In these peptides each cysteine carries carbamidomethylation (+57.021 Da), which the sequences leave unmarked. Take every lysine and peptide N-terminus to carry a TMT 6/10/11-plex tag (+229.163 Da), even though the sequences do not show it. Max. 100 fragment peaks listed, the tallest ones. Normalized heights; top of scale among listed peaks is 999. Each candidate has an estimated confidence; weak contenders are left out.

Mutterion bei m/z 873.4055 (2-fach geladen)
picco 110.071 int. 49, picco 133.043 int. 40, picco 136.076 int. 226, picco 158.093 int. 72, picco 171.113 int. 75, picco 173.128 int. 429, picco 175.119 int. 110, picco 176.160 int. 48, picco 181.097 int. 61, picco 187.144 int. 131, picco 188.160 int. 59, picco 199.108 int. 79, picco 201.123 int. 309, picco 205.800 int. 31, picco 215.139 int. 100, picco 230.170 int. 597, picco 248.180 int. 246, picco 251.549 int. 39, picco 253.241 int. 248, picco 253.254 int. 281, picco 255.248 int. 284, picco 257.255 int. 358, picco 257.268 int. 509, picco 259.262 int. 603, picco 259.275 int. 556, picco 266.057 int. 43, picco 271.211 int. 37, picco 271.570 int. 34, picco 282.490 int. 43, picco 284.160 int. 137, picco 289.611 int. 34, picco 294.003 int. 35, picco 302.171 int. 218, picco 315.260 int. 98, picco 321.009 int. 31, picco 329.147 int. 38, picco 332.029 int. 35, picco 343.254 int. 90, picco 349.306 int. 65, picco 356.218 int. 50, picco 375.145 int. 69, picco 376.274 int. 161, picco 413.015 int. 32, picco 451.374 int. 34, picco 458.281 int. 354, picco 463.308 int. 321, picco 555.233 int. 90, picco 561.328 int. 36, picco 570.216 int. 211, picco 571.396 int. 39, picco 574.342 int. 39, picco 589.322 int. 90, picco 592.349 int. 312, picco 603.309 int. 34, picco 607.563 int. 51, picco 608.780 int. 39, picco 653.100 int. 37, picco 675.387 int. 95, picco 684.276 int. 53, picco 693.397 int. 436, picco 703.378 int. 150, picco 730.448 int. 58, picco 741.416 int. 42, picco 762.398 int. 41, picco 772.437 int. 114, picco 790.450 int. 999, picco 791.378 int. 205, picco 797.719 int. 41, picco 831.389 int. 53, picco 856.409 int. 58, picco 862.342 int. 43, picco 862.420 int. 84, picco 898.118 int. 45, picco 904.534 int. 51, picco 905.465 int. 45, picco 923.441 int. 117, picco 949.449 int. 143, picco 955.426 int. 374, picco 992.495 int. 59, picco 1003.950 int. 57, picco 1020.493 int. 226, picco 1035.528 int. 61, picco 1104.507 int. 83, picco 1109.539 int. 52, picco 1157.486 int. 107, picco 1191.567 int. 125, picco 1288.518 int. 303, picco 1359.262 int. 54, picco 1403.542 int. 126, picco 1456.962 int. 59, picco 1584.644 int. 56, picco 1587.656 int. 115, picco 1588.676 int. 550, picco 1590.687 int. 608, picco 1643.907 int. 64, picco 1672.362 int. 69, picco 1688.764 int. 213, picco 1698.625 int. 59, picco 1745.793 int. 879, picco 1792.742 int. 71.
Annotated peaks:
  175.119 y1
  555.233 y4
  684.276 y5
  955.426 y8
  1288.518 y11
  1403.542 y12
  343.254 b1
  458.281 b2
  791.378 b5
  862.420 b6
  949.449 b7
  1191.567 b9
  158.093 y1-NH3
  375.145 y3-NH3
  315.260 a1
  1745.793 precursor
  133.043 Imm-C(cam)
  136.076 Imm-Y
  230.170 tag ion
Suggested sequence: LDM[+15.9949]ADASIEYCGR
Estimated confidence: 0.99
Mods: oxidation on M3; Formula: C69[13C]4H117N18[15N]O26S2; Theoretical neutral mass: 1744.7963 Da; Error: +0.1 ppm; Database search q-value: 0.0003; Taxon: Mytilus galloprovincialis; Neutral mass: 1744.796 Da

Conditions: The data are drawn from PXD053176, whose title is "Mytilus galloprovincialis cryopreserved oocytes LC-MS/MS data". The sample was taken from Mytilus galloprovincialis. The protease used was trypsin. MS instrument: LTQ Orbitrap Elite.